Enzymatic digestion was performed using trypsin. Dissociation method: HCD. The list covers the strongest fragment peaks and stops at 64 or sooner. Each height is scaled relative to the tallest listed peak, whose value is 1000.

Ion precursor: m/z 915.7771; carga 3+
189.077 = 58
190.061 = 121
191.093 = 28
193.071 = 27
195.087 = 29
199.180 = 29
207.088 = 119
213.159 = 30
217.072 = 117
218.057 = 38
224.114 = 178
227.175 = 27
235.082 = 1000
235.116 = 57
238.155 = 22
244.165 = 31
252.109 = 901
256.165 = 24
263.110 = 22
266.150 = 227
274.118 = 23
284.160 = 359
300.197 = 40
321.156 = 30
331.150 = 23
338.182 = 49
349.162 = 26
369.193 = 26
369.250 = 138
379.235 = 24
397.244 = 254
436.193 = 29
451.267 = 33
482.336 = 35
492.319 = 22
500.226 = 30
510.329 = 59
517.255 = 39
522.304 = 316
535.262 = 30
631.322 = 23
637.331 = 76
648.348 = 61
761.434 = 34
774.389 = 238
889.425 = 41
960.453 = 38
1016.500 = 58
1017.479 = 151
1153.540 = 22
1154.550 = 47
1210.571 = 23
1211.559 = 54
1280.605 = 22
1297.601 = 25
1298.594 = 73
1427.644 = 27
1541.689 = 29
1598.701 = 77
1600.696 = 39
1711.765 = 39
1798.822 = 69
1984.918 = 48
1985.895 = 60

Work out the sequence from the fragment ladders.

At charge 3+, a precursor m/z of 915.7771 gives a neutral mass of 2744.309 Da.

y ions read from the C-terminal end; the starting point is water plus a proton (19.018):
y2 338.182: +319.164 = a gap that fits R + Y (order open)
y3 451.267: +113.085 = L/I
y4 522.304: +71.037 = A
y5 637.331: +115.027 = D
y6 774.389: +137.058 = H
y7 889.425: +115.036 = a mass that would fit D
y8 960.453: +71.028 = A
y9 1017.479: +57.026 = G
y10 1154.550: +137.071 = H
y11 1211.559: +57.009 = G
y12 1298.594: +87.035 = S
y13 1427.644: +129.050 = E
y14 1541.689: +114.045 = N
y15 1598.701: +57.012 = G
y17 1798.822: +200.121 = a gap that fits L/I + S, or T + V (order open)
y18 1984.918: +186.096 = W
Intact peptide (MH+) less the final y ion: 760.40 = residues left unassigned

Starting from a proton (1.007), the b series reads from the N-terminus:
b2 252.109: +251.102 = a gap that fits H + N (order open)
b3 349.162: +97.053 = P
b4 436.193: +87.031 = S
b5 535.262: +99.069 = V
b6 648.348: +113.086 = L/I
b7 761.434: +113.086 = L/I

That gives (251.102 Da)PSVLLW(200.121 Da)GNESGHGA(115.036 Da)HDAL(319.164 Da); these steps do not settle the rest. L stands for leucine or isoleucine, which have the same mass.

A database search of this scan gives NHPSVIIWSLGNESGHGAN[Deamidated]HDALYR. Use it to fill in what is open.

251.102: NH, 251.102 by calculation
200.121: SL, 200.116 by calculation
115.036: N[Deamidated], 115.027 by calculation
319.164: YR, 319.164 by calculation
Whole peptide: calculated 2744.306 Da, measured 2744.309.

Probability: 99%
Peak identities: 235.08 = b2-NH3; 252.11 = b2; 284.16 = int PSV; 522.30 = y4; 397.24 = int PSVI; 774.39 = y6; 266.15 = int PSV-H2O; 224.11 = a2; 1017.48 = y9; 1598.70 = y15; 637.33 = y5; 1298.59 = y12; 1798.82 = y17; 648.35 = b6; 510.33 = int PSVII; 1211.56 = y11; 338.18 = y2; 1984.92 = y18; 1154.55 = y10; 889.43 = y7; 517.26 = b5-H2O; 1711.77 = y16; 960.45 = y8; 761.43 = b7; 451.27 = y3; 535.26 = b5; 213.16 = int VI; 321.16 = y2-NH3; 195.09 = int GH; 1541.69 = y14; 436.19 = b4; 199.18 = int II-CO; 227.18 = int II; 1427.64 = y13; 349.16 = b3; 274.12 = int WS; 631.32 = b6-NH3; 331.15 = b3-H2O